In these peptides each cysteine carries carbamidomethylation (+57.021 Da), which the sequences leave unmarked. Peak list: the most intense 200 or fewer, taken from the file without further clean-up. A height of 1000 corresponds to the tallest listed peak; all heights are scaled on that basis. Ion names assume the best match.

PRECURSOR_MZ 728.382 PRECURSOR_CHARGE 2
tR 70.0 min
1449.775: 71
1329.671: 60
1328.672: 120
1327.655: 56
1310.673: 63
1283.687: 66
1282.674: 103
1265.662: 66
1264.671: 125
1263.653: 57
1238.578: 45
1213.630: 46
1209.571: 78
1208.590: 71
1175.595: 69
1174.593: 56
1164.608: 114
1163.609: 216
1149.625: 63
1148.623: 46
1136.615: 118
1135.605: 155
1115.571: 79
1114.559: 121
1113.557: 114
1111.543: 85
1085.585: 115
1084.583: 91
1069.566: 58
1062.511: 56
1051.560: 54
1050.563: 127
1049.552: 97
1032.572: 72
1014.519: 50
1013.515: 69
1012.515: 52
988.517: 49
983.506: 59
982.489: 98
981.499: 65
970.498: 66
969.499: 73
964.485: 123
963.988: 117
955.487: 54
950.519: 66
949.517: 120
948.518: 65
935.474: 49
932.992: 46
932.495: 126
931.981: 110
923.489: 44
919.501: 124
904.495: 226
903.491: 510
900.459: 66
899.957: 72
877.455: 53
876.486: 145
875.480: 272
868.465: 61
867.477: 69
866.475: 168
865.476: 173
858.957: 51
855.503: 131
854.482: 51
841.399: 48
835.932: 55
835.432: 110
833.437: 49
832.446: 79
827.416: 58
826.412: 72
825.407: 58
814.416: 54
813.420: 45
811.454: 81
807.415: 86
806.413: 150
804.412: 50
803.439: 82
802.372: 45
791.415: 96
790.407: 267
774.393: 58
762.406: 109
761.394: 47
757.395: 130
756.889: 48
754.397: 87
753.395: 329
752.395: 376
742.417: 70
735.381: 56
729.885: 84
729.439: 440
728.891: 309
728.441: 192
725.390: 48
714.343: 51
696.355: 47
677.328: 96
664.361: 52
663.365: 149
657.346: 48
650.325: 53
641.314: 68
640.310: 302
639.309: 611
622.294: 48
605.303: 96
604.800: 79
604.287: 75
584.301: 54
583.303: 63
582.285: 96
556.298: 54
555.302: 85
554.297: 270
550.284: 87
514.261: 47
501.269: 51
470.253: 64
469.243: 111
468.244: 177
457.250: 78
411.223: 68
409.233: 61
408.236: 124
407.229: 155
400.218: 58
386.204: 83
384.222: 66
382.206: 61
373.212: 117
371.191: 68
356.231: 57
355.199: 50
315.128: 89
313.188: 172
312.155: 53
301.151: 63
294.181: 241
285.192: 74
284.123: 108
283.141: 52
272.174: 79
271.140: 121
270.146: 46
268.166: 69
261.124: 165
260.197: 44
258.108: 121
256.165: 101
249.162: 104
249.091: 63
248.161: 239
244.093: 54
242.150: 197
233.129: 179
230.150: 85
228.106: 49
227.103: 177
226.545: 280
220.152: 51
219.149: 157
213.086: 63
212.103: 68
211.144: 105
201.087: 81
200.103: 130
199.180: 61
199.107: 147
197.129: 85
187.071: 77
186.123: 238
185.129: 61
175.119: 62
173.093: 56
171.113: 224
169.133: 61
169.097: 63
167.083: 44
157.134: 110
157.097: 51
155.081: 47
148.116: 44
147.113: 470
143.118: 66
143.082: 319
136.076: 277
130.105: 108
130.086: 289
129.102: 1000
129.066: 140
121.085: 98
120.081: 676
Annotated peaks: y1-H2O at 129.102 | y1-NH3 at 130.086 | y1-H2O iso1 at 130.105 | immonium Y at 136.076 | y1 at 147.113 | y1 iso1 at 148.116 | b2-NH3 at 227.103 | b2-NH3 iso1 at 228.106 | y2-H2O at 230.150 | y2 at 248.161 | b7-H2O 2+ at 400.218 | b7 2+ at 409.233 | y3 at 411.223 | y4 at 468.244 | y4 iso1 at 469.243 | b10-H2O 2+ at 514.261 | y5 at 582.285 | b11 2+ at 604.800 | b11 2+ iso1 at 605.303 | y6 at 639.309 | y6 iso1 at 640.310 | y6 iso2 at 641.314 | y7 at 752.395 | y7 iso1 at 753.395 | y7 iso2 at 754.397 | y8 at 865.476 | y8 iso1 at 866.475 | y8 iso2 at 867.477 | y9-CH4SO at 948.518 | b9 at 988.517 | y9 at 1012.515 | y10 at 1113.557 | y10 iso1 at 1114.559 | y10 iso2 at 1115.571 | y11-CH4SO at 1148.623 | y11-CH4SO iso1 at 1149.625 | b11 at 1208.590 | y12-CH4SO at 1263.653 | y12 at 1327.655
Match: KDVTM[Oxidation]IIGNGYTK
ID confidence: high, 99%
PTMs: oxidation on M5; Elemental formula: C63H106N16O21S; Intensity explained: 28%; Cleavages seen: 11 of 12; Species: Fervidobacterium pennivorans; Measured neutral mass: 1454.749 Da

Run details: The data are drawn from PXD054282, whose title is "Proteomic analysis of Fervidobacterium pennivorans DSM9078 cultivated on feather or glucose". Sample organism: Fervidobacterium pennivorans DSM 9078. Sample details: strain: DSM 9078; genome: CP003260. Digestion protease: trypsin. Mass spectrometer: Orbitrap Exploris 480.